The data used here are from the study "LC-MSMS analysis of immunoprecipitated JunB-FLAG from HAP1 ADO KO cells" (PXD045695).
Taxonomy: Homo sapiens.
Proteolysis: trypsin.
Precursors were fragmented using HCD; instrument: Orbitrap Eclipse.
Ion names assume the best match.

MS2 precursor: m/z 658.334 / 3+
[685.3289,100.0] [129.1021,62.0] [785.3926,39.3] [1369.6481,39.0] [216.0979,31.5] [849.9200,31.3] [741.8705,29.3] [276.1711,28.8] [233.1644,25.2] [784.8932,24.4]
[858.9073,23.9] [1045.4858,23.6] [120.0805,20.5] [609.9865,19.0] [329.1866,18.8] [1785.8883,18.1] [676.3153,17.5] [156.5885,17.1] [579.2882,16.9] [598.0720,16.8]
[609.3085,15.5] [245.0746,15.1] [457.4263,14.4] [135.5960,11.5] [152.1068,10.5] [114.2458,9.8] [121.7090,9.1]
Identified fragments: 579.2882 -> y5, 1369.6481 -> y13, 685.3289 -> y13++, 741.8705 -> y14++, 609.3085 -> y17+++, 276.1711 -> b2, 156.5885 -> y3-NH3++, 216.0979 -> int SQ, 120.0805 -> immonium F
Sequences that fit: {"FKSQLPDLSGPHSYSPGR": "very likely"}
Molecular formula: C88H133N25O27; Explained intensity: 43%; Cleavages seen: 5 of 17; From protein: Ankyrin repeat and LEM domain-containing protein 2 (ANKLE2, Q86XL3); Position in protein: 882-899; Observed mass: 1971.980 Da; Stretches of unproven order: S3-Q4, P6-S13, Y14-R18